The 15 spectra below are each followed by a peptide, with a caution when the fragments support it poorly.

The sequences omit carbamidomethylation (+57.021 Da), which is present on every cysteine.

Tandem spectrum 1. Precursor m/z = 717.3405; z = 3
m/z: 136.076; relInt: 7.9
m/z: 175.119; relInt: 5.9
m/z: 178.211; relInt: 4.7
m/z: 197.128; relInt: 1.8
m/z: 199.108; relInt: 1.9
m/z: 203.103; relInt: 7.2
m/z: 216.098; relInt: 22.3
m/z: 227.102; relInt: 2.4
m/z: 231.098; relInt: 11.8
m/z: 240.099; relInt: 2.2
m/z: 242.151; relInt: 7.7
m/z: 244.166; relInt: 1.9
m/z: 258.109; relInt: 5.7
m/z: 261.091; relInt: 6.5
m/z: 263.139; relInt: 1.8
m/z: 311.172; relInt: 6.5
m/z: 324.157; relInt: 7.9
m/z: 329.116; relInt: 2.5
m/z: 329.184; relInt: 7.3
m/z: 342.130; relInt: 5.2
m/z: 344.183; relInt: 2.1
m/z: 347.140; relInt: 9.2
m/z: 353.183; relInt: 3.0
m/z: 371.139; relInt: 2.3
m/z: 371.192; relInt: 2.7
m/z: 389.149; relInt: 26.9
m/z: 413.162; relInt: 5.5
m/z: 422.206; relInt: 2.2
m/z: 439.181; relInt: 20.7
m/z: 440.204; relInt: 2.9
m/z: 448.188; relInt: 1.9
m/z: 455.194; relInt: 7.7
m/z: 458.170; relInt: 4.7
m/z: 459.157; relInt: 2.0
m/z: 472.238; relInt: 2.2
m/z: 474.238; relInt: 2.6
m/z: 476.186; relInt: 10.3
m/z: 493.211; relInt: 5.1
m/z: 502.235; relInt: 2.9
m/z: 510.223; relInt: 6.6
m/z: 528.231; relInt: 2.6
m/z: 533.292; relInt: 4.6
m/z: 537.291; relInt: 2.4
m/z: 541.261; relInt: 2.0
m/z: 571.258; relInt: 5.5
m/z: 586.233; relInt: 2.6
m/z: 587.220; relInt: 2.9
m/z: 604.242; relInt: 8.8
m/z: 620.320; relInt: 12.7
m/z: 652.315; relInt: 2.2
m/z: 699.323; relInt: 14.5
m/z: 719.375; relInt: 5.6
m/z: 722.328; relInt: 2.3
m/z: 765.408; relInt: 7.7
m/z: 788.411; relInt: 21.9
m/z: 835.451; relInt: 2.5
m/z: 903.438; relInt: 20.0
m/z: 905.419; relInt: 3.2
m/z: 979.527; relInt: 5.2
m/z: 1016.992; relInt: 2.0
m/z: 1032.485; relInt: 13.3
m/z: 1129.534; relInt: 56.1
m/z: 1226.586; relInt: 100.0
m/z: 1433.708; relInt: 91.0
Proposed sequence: TEIQSYTTPPEDAPSGMVAR, firm, 99%
Calculated mass: 2148.9997 Da
Neutral mass: 2149.000 Da
Order taken from the database: T1-E2, S5-T8, A13-P14, G16-A19
Identified fragments:
1226.586 → y12
1129.534 → y11
216.098 → internal QS
788.411 → y8
439.181 → internal PPED
903.438 → y9
1032.485 → y10
620.320 → y6
231.098 → b2
136.076 → immonium Y
324.157 → internal PPE
242.151 → internal IQ
329.184 → internal IQS
203.103 → a2
510.223 → internal PPEDA
311.172 → internal IQS-18
175.119 → y1
342.130 → internal PED
533.292 → y5
353.183 → internal EIQ-18
371.192 → internal EIQ
227.102 → internal PE
472.238 → b4
344.183 → b3
541.261 → b5-18
199.108 → internal TP

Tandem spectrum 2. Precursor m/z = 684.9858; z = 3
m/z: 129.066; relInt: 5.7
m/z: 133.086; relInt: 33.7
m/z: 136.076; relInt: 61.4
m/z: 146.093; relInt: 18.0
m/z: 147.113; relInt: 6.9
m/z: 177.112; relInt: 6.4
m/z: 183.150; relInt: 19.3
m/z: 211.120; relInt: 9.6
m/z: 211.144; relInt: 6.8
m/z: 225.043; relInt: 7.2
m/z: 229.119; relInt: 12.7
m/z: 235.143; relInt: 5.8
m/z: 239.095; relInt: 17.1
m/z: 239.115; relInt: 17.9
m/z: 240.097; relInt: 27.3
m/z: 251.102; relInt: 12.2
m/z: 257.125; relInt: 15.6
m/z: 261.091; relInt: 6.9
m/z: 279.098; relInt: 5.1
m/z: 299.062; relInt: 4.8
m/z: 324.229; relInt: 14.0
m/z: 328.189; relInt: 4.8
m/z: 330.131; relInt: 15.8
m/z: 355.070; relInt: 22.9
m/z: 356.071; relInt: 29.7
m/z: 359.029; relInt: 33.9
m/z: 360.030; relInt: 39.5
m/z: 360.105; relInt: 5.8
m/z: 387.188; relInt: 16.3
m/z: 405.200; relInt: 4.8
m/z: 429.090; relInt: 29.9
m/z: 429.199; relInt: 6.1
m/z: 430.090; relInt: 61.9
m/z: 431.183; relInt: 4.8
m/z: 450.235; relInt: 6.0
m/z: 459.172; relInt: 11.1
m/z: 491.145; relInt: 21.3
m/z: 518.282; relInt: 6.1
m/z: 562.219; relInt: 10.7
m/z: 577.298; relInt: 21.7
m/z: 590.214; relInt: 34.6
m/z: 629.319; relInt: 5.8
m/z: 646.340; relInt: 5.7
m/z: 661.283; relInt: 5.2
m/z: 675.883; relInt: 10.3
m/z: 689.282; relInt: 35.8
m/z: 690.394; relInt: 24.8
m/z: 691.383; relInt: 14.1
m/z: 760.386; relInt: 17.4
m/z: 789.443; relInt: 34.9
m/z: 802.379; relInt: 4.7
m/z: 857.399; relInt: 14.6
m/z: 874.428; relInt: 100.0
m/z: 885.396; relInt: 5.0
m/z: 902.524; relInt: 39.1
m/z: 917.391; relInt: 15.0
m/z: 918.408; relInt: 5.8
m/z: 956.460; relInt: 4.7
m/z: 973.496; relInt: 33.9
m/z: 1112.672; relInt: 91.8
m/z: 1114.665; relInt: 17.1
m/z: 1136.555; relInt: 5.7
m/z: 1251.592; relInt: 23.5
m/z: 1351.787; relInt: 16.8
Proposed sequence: MEDDVVIDYVNNQLEEK, firm, 99%
Calculated mass: 2051.9358 Da
Neutral mass: 2051.936 Da
Order taken from the database: M1-E2
Identified fragments:
874.428 → y7
136.076 → immonium Y
689.282 → b6
590.214 → b5
973.496 → y8
1251.592 → y10
491.145 → b4
760.386 → y6
387.188 → y3-18
330.131 → internal DDV
917.391 → b8
857.399 → y7-17
459.172 → internal EDDV
562.219 → a5
147.113 → y1
261.091 → b2
429.199 → y7-17^2+
518.282 → y4
629.319 → y5-17
360.105 → internal EDD
646.340 → y5
1136.555 → y9
661.283 → a6
405.200 → y3
328.189 → internal VID
956.460 → y8-17

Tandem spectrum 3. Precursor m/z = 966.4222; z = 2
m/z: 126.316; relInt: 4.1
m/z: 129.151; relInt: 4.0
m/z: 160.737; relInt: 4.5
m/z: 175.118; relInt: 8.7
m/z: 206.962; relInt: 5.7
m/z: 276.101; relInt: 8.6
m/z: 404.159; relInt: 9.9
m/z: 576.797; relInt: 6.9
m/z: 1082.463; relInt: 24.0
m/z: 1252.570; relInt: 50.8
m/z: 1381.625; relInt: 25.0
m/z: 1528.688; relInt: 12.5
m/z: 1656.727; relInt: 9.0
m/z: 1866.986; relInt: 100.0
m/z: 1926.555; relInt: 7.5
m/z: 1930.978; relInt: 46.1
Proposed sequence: M(+15.99)QQFEGLCYNNINER, good, 90%
Calculated mass: 1930.8302 Da
Neutral mass: 1930.830 Da
Order taken from the database: M1-Q2, G6-L7, C8-E14
Identified fragments:
1252.570 → y10
1381.625 → y11
1082.463 → y8
1528.688 → y12
404.159 → b3
1656.727 → y13
175.118 → y1
276.101 → b2

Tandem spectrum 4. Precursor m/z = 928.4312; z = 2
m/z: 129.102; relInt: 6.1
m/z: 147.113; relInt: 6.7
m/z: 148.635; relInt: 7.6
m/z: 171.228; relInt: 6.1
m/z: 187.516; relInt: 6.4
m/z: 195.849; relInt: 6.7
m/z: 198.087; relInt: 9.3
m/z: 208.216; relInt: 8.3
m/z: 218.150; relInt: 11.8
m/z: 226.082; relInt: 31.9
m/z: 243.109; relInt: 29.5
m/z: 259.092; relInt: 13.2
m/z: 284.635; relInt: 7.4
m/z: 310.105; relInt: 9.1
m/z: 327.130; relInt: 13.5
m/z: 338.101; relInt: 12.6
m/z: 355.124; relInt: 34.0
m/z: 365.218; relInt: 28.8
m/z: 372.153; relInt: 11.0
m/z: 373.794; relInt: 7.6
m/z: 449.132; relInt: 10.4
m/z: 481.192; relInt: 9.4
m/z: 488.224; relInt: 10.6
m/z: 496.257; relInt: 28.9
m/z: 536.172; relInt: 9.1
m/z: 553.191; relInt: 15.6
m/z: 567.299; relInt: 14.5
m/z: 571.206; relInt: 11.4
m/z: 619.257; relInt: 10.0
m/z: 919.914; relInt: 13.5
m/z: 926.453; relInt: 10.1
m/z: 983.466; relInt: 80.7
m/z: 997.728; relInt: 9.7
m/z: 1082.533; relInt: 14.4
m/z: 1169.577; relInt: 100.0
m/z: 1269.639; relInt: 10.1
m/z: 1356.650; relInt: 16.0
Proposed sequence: QNEESVSVGEVMAMFAK, firm, 99%
Calculated mass: 1854.8492 Da
Protein's organism: Trichoplusia ni
Neutral mass: 1854.848 Da
Order taken from the database: Q1-N2, E4-V6, E10-M12
Identified fragments:
1169.577 → y11
983.466 → y9
355.124 → b3-17
226.082 → b2-17
243.109 → b2
496.257 → y4
365.218 → y3
567.299 → y5
1082.533 → y10
919.914 → prec-17^2+
259.092 → internal EE
218.150 → y2
571.206 → b5-17
372.153 → b3
926.453 → y8
481.192 → internal MAMF
147.113 → y1
129.102 → y1-18

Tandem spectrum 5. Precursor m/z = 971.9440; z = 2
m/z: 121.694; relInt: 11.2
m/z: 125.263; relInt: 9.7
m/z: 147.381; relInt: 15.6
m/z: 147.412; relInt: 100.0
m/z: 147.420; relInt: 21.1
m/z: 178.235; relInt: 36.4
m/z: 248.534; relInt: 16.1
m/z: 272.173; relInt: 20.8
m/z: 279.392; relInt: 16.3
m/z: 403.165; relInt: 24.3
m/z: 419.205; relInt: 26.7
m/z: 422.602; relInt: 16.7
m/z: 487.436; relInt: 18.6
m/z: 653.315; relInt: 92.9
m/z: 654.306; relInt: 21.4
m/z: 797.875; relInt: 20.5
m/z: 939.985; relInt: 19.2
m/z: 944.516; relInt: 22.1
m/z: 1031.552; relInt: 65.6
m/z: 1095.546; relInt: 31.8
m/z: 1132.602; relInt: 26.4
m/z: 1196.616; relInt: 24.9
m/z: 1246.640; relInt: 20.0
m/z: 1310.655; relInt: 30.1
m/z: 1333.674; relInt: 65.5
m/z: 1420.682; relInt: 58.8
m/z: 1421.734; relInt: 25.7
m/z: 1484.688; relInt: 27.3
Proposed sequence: ASGDQSSNTSELLSFM(+15.99)PR, good, 90%
Calculated mass: 1941.8738 Da
Protein's organism: Trichoplusia ni
Neutral mass: 1941.873 Da
Order taken from the database: A1-Q5, S10-L13, S14-F15, P17-R18
Identified fragments:
653.315 → y5
1031.552 → y9-64
1333.674 → y12-64
1095.546 → y9
1310.655 → y11
1484.688 → y13
419.205 → y3
1132.602 → y10-64
1196.616 → y10
272.173 → y2
797.875 → y14-18^2+

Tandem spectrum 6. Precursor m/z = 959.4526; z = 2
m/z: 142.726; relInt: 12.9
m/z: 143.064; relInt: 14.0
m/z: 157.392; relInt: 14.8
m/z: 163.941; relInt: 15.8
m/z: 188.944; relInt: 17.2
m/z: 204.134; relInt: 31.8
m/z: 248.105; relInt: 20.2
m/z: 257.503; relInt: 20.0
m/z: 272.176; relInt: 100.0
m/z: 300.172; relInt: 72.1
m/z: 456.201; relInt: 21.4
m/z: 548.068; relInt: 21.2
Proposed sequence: WILEGTDHTAAEFNEGK, tentative, 60%
Neutral mass: 1916.891 Da
Identified fragments:
272.176 → a2
300.172 → b2
204.134 → y2

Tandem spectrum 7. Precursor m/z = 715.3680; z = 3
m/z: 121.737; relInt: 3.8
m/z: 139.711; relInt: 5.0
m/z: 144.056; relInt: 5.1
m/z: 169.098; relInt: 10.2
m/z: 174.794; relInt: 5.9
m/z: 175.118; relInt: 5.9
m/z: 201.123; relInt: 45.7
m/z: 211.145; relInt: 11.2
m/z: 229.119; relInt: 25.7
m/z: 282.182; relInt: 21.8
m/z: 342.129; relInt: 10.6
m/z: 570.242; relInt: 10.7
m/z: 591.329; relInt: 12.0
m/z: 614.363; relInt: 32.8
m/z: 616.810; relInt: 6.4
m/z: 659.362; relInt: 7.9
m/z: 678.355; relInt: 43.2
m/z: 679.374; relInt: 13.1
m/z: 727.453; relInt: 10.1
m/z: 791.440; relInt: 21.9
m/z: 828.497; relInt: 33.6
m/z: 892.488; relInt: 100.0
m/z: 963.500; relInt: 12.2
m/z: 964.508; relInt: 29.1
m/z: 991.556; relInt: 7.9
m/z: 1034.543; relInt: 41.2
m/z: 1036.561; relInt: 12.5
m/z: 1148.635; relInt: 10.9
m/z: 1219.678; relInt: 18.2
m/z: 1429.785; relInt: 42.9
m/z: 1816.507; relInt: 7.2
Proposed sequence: DLNPEDIDQLVTLSGM(+15.99)VIR, good, 90%
Calculated mass: 2143.0831 Da
Neutral mass: 2143.082 Da
Order taken from the database: D1-L2, N3-L10, G15-I18
Identified fragments:
892.488 → y8
201.123 → a2
678.355 → y6
614.363 → y6-64
229.119 → b2
791.440 → y7
591.329 → y5
570.242 → internal PEDID
342.129 → internal PED
991.556 → y9
175.118 → y1

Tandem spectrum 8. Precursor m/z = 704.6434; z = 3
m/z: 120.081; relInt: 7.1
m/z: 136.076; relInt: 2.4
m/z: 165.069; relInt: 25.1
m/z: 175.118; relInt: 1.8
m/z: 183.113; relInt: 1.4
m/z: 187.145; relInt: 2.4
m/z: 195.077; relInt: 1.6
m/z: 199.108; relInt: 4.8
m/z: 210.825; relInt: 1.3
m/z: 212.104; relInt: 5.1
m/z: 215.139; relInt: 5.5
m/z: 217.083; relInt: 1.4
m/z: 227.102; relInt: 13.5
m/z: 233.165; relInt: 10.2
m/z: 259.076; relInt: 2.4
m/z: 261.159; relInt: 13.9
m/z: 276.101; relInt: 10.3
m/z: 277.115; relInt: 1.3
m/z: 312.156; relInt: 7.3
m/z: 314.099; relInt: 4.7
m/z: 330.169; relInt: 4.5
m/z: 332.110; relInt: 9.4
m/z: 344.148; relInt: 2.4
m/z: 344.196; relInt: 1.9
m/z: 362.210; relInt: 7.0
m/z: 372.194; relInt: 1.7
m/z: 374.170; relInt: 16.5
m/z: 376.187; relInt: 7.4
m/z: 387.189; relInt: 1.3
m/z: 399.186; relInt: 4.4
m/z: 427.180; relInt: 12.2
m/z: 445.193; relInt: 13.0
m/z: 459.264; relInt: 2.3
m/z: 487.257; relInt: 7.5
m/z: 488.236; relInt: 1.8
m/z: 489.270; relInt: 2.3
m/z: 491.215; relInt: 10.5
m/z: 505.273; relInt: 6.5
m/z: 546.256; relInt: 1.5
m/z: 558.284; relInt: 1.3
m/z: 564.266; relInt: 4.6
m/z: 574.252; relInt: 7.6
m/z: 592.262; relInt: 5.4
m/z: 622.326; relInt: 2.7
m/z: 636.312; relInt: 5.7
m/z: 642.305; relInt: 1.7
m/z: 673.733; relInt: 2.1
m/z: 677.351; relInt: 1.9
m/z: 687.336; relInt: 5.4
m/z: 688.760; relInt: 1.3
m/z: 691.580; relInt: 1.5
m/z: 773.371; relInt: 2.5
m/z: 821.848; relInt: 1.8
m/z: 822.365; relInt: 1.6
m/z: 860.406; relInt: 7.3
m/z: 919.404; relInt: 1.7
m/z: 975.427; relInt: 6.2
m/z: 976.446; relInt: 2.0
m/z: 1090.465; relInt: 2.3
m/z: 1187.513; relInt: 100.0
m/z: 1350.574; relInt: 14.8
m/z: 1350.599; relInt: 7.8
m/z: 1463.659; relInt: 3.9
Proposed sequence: M(+15.99)QPEFLYPDDSHMASTAR, firm, 99%
Calculated mass: 2110.9088 Da
Neutral mass: 2110.908 Da
Order taken from the database: M1-Q2, P3-F5, A14-A17
Identified fragments:
1187.513 → y11
374.170 → internal PEF
1350.574 → y12
261.159 → internal FL
227.102 → internal PE
276.101 → b2
233.165 → internal FL-28
487.257 → y5-18
860.406 → y8
120.081 → immonium F
505.273 → y5
975.427 → y9
636.312 → y6
212.104 → b2-64
199.108 → internal PE-28
1463.659 → y13
773.371 → y7
259.076 → b2-17
136.076 → immonium Y
1090.465 → y10
175.118 → y1
387.189 → y7^2+

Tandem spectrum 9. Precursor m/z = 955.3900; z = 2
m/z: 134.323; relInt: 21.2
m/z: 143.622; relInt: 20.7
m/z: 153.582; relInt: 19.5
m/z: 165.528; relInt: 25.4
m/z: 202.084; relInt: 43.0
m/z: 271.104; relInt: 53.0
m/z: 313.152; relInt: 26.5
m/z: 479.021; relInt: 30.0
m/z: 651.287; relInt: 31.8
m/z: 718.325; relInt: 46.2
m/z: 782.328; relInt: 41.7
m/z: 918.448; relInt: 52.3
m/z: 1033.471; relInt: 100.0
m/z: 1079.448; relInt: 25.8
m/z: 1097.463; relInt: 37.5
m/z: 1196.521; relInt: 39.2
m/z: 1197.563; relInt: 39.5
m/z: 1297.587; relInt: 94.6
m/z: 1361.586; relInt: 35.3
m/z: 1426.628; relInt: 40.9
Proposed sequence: NSSMETYDTVMNTNM(+15.99)R, good, 85%
Calculated mass: 1908.7652 Da
Protein's organism: Trichoplusia ni
Neutral mass: 1908.765 Da
Order taken from the database: N1-S2, S3-E5, T6-Y7, D8-V10, N12-R16
Identified fragments:
1033.471 → y9-64
1297.587 → y11-64
271.104 → b3-18
918.448 → y8-64
718.325 → y6-64
202.084 → b2
782.328 → y6
1426.628 → y12-64
1097.463 → y9
1361.586 → y11
651.287 → y5
1079.448 → y9-18

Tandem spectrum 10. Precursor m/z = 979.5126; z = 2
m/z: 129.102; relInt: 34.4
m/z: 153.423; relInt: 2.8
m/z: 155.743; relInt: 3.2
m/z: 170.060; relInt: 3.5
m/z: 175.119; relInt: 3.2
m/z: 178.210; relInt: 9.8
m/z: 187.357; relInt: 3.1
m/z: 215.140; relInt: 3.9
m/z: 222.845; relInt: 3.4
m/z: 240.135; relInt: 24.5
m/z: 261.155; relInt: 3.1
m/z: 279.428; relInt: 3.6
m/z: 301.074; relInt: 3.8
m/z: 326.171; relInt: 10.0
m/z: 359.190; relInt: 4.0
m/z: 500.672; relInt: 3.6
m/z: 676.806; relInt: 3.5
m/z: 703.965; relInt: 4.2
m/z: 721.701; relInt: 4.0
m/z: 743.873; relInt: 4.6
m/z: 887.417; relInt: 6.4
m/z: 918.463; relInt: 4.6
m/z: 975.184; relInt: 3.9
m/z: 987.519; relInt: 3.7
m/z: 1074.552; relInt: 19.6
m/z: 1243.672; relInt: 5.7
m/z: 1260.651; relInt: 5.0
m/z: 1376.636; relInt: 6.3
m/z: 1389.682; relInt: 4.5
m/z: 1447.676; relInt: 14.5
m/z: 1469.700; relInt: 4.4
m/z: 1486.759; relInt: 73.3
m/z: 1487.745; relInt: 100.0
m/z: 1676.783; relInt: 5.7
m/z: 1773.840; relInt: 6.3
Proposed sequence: ITEKPESVSNTLQNLER, good, 90%
Calculated mass: 1957.0116 Da
Protein's organism: Trichoplusia ni
Neutral mass: 1957.011 Da
Order taken from the database: I1-T2, E3-K4, S7-V8, N10-E16
Identified fragments:
1486.759 → y13
1074.552 → y9
326.171 → b3-18
1260.651 → y11
743.873 → y13^2+
1389.682 → y12
1469.700 → y13-17
359.190 → internal TEK
215.140 → b2
987.519 → y8
175.119 → y1

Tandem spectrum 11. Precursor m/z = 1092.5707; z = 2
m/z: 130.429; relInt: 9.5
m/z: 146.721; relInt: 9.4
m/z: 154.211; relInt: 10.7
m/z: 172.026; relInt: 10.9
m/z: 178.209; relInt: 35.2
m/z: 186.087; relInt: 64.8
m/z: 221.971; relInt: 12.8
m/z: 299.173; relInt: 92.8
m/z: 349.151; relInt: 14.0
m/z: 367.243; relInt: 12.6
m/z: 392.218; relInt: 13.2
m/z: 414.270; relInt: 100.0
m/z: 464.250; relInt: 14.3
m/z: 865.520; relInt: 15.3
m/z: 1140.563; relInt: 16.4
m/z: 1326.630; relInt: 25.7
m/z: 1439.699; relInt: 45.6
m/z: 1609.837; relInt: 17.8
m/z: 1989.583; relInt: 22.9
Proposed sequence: ANLLYGIIDASNGFYSAPVAK, good, 90%
Calculated mass: 2183.1263 Da
Protein's organism: Trichoplusia ni
Neutral mass: 2183.127 Da
Order taken from the database: A1-N2, L4-Y5, G6-I7, D9-A10, S11-A17, P18-K21
Identified fragments:
414.270 → y4
299.173 → b3
186.087 → b2
1439.699 → y14
1326.630 → y13
1609.837 → y16
1140.563 → y11

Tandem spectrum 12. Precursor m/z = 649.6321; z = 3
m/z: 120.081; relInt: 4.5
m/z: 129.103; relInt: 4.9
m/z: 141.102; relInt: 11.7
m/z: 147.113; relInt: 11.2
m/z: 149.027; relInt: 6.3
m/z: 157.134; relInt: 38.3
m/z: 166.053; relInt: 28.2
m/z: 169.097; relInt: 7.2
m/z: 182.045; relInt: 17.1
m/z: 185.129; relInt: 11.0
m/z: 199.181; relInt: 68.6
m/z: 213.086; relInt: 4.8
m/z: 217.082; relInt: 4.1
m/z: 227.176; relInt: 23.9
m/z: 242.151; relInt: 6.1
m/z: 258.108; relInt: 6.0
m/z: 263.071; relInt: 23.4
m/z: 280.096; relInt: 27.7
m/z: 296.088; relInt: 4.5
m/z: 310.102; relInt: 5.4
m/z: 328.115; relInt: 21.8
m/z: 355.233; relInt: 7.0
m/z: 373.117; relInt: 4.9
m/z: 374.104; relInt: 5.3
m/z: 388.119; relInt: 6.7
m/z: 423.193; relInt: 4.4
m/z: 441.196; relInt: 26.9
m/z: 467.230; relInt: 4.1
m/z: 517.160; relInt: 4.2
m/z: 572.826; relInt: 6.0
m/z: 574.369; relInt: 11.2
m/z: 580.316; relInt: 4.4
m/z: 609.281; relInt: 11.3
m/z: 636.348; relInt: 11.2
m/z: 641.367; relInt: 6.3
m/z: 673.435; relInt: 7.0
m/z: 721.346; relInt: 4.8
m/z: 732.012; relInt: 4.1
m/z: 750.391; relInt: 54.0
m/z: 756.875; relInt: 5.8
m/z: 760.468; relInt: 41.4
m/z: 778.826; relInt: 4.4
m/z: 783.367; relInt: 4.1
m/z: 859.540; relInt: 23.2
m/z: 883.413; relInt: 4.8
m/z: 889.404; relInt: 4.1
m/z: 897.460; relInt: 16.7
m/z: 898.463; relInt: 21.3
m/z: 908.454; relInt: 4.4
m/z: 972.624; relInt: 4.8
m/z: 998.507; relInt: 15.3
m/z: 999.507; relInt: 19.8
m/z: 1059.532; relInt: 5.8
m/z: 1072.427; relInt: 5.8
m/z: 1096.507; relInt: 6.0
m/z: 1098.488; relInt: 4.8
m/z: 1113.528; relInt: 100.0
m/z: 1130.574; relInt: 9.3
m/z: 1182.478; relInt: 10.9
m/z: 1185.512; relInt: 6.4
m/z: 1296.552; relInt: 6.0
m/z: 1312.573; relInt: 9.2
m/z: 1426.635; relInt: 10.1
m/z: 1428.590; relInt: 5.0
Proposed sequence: LLQEEM(+15.99)EATLHDIQNM(+15.99), good, 90%
Calculated mass: 1945.8761 Da
Neutral mass: 1945.874 Da
Order taken from the database: E4-E7, A8-D12, I13-Q14
Identified fragments:
199.181 → a2
166.053 → y1
280.096 → y2
227.176 → b2
263.071 → y2-17
1426.635 → b12
355.233 → b3
889.404 → b7

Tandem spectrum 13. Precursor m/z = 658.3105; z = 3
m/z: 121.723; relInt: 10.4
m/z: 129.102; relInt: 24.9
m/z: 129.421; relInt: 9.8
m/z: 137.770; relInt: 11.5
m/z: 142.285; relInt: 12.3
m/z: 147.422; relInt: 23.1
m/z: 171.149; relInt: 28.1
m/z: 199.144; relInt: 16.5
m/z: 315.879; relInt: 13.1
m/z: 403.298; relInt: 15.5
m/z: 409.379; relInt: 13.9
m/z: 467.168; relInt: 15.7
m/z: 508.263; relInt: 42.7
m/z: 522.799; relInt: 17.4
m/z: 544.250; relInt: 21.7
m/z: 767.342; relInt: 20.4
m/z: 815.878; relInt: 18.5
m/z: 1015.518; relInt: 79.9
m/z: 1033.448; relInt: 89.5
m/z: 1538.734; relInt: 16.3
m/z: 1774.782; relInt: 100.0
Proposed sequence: VVSGPGEEGKPYHMSQDR, tentative, 60%
Neutral mass: 1971.910 Da
Identified fragments:
1774.782 → y16
1033.448 → y8
171.149 → a2
767.342 → y13^2+
199.144 → b2

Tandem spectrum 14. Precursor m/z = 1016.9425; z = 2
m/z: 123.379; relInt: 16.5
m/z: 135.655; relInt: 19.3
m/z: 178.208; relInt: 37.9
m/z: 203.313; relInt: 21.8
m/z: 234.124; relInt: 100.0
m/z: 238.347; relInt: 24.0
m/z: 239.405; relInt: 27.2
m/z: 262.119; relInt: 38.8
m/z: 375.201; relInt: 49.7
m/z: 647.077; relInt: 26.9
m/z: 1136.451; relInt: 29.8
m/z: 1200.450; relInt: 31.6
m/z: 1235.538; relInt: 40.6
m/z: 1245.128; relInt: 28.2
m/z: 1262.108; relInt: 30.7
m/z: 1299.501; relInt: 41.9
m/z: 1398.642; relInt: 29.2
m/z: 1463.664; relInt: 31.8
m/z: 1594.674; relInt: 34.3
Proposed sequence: NFIMEVVCEATQSSDM(+15.99)R, tentative, 60%
Neutral mass: 2031.870 Da
Identified fragments:
234.124 → a2
375.201 → b3
1235.538 → y11-64
262.119 → b2
1594.674 → y14-64
1200.450 → y10

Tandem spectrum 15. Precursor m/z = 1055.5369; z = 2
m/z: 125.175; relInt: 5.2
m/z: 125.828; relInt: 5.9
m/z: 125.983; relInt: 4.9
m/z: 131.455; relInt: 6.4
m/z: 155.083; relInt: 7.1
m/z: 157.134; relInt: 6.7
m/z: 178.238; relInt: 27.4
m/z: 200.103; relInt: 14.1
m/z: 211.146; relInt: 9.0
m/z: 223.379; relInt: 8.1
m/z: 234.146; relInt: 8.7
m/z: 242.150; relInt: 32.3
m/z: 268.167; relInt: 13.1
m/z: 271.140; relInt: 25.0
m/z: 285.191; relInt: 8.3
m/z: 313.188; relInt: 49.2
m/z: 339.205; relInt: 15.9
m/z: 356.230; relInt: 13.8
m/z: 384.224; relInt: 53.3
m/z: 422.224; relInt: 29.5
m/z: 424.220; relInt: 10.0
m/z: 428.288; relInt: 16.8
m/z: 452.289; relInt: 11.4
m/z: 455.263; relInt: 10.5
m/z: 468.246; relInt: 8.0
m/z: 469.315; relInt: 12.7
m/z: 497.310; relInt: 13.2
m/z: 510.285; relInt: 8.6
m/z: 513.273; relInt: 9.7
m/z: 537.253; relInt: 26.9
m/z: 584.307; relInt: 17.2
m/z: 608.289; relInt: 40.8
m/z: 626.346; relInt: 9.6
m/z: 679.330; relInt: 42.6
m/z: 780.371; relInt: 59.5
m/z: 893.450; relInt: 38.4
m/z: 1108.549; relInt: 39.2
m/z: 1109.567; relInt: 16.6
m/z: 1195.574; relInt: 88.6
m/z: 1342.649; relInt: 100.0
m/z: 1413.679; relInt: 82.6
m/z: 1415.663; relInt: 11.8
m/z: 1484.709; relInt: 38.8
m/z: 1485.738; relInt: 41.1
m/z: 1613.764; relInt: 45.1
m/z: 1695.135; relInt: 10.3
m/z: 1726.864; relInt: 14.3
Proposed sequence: ALGAALEAAFSSQLTAADTSSK, firm, 99%
Calculated mass: 2109.0590 Da
Protein's organism: Trichoplusia ni
Neutral mass: 2109.059 Da
Order taken from the database: A1-G3, S12-Q13, T19-S20, S21-K22
Identified fragments:
1342.649 → y13
1195.574 → y12
1413.679 → y14
780.371 → y8
384.224 → b5
313.188 → b4
1613.764 → y16
679.330 → y7
1485.738 → b16-17
608.289 → y6
1108.549 → y11
1484.709 → y15
893.450 → y9
242.150 → b3
422.224 → y4
537.253 → y5
1726.864 → y17
200.103 → internal GAA
356.230 → a5
497.310 → b6
469.315 → a6
626.346 → b7
234.146 → y2
285.191 → a4
157.134 → a2

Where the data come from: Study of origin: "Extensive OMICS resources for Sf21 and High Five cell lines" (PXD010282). Organisms in this study: Spodoptera frugiperda and Trichoplusia ni. Enzyme used for proteolysis: trypsin. Fragment m/z values are singly charged equivalents where a charge could be assigned, and as recorded otherwise.